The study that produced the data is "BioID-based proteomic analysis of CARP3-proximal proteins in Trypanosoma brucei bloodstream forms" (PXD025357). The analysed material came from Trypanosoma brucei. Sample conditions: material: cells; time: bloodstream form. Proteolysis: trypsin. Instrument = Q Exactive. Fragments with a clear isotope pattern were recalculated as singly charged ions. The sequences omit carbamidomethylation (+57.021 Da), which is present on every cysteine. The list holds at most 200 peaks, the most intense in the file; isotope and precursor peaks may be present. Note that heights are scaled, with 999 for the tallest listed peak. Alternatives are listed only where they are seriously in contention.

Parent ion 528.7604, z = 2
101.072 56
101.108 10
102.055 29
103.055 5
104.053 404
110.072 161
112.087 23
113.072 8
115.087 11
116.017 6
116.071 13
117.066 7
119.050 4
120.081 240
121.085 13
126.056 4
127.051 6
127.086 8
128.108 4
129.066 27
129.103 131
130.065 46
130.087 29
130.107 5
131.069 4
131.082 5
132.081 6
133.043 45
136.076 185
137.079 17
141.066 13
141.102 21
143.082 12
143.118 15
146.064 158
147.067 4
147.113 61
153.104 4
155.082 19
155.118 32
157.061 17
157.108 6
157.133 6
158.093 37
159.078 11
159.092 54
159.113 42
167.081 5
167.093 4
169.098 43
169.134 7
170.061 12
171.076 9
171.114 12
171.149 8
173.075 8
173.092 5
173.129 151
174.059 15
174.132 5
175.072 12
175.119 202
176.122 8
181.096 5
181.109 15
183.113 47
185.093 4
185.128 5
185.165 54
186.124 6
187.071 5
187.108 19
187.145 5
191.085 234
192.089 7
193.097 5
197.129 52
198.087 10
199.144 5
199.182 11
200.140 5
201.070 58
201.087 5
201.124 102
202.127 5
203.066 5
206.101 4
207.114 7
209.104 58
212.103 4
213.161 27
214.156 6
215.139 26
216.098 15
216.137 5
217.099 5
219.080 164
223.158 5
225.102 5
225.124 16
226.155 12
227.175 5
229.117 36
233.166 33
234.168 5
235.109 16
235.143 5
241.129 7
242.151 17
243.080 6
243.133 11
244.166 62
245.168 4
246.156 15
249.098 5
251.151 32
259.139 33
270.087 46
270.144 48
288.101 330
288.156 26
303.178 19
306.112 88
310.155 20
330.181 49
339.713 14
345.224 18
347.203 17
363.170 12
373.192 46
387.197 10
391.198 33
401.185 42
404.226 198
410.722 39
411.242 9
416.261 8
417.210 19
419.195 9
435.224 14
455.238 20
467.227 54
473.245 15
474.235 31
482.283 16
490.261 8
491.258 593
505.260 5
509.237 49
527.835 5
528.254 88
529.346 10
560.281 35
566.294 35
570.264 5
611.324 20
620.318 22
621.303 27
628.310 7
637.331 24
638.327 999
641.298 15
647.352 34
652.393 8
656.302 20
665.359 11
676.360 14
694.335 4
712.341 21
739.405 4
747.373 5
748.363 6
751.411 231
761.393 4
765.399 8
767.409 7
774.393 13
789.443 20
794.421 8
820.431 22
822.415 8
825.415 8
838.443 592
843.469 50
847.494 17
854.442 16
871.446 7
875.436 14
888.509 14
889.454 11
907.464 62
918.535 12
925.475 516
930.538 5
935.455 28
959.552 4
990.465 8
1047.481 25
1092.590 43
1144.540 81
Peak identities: 175.119 [y1], 347.203 [y3], 404.226 [y4], 491.258 [y5], 638.327 [y6], 751.411 [y7], 838.443 [y8], 925.475 [y9], 219.080 [b2], 306.112 [b3], 419.195 [b4], 157.108 [y1-H2O], 158.093 [y1-NH3], 259.139 [y2-NH3], 330.181 [y3-NH3], 387.197 [y4-NH3], 473.245 [y5-H2O], 474.235 [y5-NH3], 620.318 [y6-H2O], 621.303 [y6-NH3], 820.431 [y8-H2O], 410.722 [y8-H2O++], 907.464 [y9-H2O], 201.070 [b2-H2O], 288.101 [b3-H2O], 401.185 [b4-H2O], 191.085 [a2], 101.072 [int. GA-CO], 129.066 [int. GA], 155.082 [int. AT-H2O], 157.061 [int. SS-H2O], 173.092 [int. AT], 173.129 [int. SL-CO], 175.072 [int. SS], 183.113 [int. SL-H2O], 198.087 [int. SGA-H2O], 201.124 [int. SL], 207.114 [int. FS-CO], 216.098 [int. SGA], 217.099 [int. FS-H2O], 235.109 [int. FS], 270.144 [int. SSL-H2O], 288.156 [int. SSL], 363.170 [int. FSGA], 435.224 [int. SSLF], 104.053 [imm. M], 112.087 [imm. R-NH3], 120.081 [imm. F], 121.085 [imm. F 13C], 174.132 [int. SL-CO 13C], 176.122 [y1 13C], 192.089 [a2 13C], 202.127 [int. SL 13C]
Call: MSSLFSGATR - 0.99
Modifications: none | Formula: C44H73N13O15S | Precursor error: -0.7 ppm | Explained intensity: 66% | Cleavages seen: 8 of 9 | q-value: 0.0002 | Order taken from the database: A8-T9